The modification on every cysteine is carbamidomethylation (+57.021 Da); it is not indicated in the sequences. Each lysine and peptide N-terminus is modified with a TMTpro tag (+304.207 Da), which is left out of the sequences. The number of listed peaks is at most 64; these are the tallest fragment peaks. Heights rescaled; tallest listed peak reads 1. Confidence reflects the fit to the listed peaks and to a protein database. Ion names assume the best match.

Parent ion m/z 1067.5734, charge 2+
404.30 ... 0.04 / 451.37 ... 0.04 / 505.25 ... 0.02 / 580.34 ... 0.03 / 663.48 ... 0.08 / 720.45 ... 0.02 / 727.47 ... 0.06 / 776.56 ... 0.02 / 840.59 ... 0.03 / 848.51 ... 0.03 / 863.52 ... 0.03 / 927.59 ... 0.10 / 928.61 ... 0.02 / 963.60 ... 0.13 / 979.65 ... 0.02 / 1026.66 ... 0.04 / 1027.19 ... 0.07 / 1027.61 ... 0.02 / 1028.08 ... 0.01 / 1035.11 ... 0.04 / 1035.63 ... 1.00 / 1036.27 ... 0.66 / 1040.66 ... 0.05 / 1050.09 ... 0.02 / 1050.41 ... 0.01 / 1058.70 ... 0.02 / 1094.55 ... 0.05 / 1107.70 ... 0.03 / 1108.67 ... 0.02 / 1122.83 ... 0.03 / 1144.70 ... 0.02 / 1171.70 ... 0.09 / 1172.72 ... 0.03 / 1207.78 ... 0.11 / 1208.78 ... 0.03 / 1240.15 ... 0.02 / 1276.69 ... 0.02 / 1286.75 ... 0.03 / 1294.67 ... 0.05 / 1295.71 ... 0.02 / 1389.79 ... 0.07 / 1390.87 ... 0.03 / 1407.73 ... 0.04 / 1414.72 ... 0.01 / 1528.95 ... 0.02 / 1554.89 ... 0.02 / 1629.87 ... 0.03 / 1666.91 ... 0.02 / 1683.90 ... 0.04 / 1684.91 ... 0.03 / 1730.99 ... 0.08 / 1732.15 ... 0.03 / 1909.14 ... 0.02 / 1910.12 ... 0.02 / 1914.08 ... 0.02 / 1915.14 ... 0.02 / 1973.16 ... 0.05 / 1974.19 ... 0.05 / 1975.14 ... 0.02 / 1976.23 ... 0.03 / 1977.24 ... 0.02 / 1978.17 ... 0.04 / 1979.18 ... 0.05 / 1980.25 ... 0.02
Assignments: 451.37 = y(1); 580.34 = y(2); 727.47 = y(3); 840.59 = y(4); 927.59 = y(5); 1040.66 = y(6); 1171.70 = y(7); 1286.75 = y(8); 1528.95 = y(10); 1629.87 = y(11); 1730.99 = y(12); 404.30 = b(1); 720.45 = b(4); 848.51 = b(5); 963.60 = b(6); 1094.55 = b(7); 1207.78 = b(8); 1294.67 = b(9); 1407.73 = b(10); 1554.89 = b(11); 1683.90 = b(12); 1276.69 = b(9)-18; 1389.79 = b(10)-18; 1058.70 = p-18^2; 928.61 = y(5)+i; 1172.72 = y(7)+i; 1208.78 = b(8)+i; 1295.71 = b(9)+i; 1684.91 = b(12)+i; 1732.15 = y(12)+i
Candidate: VTTNQDMLSIM[+15.9949]EK
Estimated confidence: 99%
Elemental formula: C78[13C]14H158N18[15N]4O30S2; Monoisotopic mass: 2133.1307 Da; Error: +0.7 ppm; Matched intensity: 35%; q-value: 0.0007; Precursor neutral mass: 2133.132 Da; Order taken from the database: none

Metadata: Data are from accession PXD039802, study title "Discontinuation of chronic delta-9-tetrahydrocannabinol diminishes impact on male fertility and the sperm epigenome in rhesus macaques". The sample was prepared from Macaca mulatta. Recorded for this sample: run type: fraction series; material: seminal fluid; mixed conditions: pre-THC, moderate THC, heavy THC and post-discontinuation samples plus pooled reference. Digest: trypsin. Spectrometer: Orbitrap Fusion. Fragment tolerance: 0.5 m/z.